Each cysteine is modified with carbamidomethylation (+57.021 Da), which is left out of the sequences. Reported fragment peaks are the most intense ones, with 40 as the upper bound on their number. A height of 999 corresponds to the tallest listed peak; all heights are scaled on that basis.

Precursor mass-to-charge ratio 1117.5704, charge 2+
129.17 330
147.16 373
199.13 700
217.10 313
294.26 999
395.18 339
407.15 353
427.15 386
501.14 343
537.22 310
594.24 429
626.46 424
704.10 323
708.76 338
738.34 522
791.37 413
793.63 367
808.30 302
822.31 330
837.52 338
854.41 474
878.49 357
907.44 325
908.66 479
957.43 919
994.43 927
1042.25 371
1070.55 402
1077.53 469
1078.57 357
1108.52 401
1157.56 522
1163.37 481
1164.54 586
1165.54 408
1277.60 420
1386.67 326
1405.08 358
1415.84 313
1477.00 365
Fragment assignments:
m/z 147.16: y1
m/z 294.26: y2
m/z 407.15: y3
m/z 907.44: y8
m/z 1077.53: y10
m/z 1164.54: y11
m/z 1277.60: y12
m/z 808.30: y15(2+)
m/z 957.43: b8
m/z 1070.55: b9
m/z 1157.56: b10
m/z 129.17: y1-H2O
m/z 199.13: a2
m/z 1108.52: parent-H2O(2+)
m/z 1078.57: y10 13C
m/z 1165.54: y11 13C
Candidates:
- IIYDDAEHLSIGAVNSEIFK | probable, 90%
Molecular formula: C101H156N24O33
Calculated mass: 2233.1267 Da
Precursor error: -0.2 ppm
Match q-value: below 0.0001
Protein's organism: Trichodesmium erythraeum
Observed mass: 2233.126 Da
Order taken from the database: I1-D5, A6-H8, I11-G12, A13-E17

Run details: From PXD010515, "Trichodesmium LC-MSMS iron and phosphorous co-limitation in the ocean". The sample analysed here came from Trichodesmium erythraeum IMS101. Sample details: strain: IMS101. Protease: trypsin. Mass spectrometer: Orbitrap Fusion. Fragment tolerance: 0.5 m/z.